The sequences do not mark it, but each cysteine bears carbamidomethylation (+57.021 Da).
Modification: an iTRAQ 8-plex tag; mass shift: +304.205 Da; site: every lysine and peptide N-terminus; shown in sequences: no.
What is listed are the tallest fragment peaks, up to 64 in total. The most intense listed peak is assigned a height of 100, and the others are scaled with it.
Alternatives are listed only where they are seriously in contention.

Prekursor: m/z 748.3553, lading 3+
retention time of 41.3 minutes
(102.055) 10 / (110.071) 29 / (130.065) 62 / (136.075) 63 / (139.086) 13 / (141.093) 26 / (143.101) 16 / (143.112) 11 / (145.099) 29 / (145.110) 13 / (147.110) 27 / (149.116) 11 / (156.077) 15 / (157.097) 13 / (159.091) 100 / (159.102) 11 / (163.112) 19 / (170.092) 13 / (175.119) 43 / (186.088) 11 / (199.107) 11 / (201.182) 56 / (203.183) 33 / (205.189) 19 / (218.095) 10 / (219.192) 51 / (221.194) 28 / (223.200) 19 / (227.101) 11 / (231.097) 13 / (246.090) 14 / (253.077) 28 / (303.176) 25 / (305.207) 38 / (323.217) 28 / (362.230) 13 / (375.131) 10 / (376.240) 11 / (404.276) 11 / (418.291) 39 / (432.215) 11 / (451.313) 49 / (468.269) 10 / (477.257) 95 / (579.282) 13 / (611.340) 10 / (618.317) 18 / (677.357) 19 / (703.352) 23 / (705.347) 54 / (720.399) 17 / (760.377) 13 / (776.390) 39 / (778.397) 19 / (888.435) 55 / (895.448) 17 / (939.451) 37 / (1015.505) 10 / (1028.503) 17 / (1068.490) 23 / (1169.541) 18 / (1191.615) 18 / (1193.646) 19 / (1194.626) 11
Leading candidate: GDPEGQWTEYASSVEQR [0.99]
Error: -0.2 ppm | Explained intensity: 40% | Bond coverage: 14 of 16 | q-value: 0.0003 | Taxon: Penaeus vannamei | Order not fixed by the main ion series: P3-E4, S13-V14
Ion assignments: 102.06 = immonium E; 136.08 = immonium Y; 159.09 = immonium W; 175.12 = y1; 303.18 = y2; 362.23 = b1; 432.22 = y3; 477.26 = b2; 618.32 = y5; 703.35 = b4; 705.35 = y6; 760.38 = b5; 776.39 = y7; 888.44 = b6; 939.45 = y8; 1068.49 = y9; 1169.54 = y10

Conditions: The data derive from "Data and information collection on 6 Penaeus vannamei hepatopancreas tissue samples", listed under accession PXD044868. Species sampled: Penaeus vannamei. Experimental condition: material: hepatopancreas; treatment: white spot syndrome virus infection; time: 12 h post infection. Digest: trypsin. Instrument used: Q Exactive HF.